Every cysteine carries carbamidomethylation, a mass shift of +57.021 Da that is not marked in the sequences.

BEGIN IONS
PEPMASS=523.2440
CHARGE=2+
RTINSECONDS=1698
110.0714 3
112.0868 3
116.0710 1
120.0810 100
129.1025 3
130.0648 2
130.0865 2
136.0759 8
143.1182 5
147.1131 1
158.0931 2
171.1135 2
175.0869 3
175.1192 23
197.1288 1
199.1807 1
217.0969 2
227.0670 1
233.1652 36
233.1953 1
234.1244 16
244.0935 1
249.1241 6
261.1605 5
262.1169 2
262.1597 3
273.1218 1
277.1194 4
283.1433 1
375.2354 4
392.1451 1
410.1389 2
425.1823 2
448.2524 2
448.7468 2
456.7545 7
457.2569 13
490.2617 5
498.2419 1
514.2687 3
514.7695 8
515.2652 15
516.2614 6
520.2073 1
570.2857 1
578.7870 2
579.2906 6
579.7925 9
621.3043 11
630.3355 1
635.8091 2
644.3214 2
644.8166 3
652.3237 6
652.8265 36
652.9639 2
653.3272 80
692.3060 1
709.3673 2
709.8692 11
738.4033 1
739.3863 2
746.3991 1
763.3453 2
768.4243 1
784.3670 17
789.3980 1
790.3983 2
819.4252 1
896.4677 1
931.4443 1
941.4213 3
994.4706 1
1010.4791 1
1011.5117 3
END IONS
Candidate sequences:
1. NFYMDLSR (very strong, 99%)
Modified residues: none | Formula: C46H68N12O14S | Theoretical neutral mass: 1044.4699 Da | Mass error: +3.4 ppm | Intensity explained: 37% | Bonds covered: 5 of 7 | Precursor neutral mass: 1044.473 Da | Order not fixed by the main ion series: N1-F2, L6-S7
Peak labels: Imm-R-NH3 at 112.09, Imm-F at 120.08, Imm-Y at 136.08, y1-NH3 at 158.09, y1 at 175.12, a2 at 234.12, b2 at 262.12, y3 at 375.24, int(YMD) at 410.14, b3 at 425.18, y4 at 490.26, y5 at 621.30, y6 at 784.37

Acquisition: Sample conditions: organism: Plasmodium falciparum; strain: NF54; extract: streptavidin pull-down of biotinylated proteins; method: nanoLC-MS/MS Orbitrap Exploris 480 DDA positive mode. Cleaved with trypsin. The method of fragmentation was HCD.